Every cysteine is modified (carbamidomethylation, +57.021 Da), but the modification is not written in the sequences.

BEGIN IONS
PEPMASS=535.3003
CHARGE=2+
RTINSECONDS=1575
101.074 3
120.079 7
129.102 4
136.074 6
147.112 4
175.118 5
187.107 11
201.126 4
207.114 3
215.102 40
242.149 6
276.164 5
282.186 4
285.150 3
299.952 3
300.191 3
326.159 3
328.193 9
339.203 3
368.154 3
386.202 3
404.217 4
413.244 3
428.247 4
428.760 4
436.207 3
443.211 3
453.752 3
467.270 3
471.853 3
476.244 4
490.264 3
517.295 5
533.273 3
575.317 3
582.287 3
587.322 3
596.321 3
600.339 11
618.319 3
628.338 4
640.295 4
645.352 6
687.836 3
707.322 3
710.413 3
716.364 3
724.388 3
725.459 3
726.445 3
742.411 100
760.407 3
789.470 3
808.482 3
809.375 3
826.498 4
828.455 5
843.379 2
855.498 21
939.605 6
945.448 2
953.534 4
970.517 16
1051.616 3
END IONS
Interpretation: VDLPQIQEK - firm
Monoisotopic mass: 1068.5815 Da
Precursor error: +4.2 ppm
Backbone bonds with an ion: 7 of 8
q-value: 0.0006
Protein: Hydroxyacylglutathione hydrolase cytoplasmic (E5676_scaffold14G00430, A0A5D3DSE8)
Precursor neutral mass: 1068.586 Da
Assigned peaks:
  129.102 y1-H2O
  147.112 y1
  187.107 a2
  215.102 b2
  242.149 int. QI
  300.191 a3
  339.203 int. LPQ
  386.202 y3-H2O
  404.217 y3
  428.247 y7++
  517.295 y4
  628.338 y5-NH3
  645.352 y5
  724.388 y6-H2O
  742.411 y6
  855.498 y7
  970.517 y8

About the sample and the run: The sample comes from Cucumis melo var. momordica. The sample: material: phloem sap extracellular vesicles. Peptides were generated by digestion with trypsin. The instrument used was TripleTOF 5600.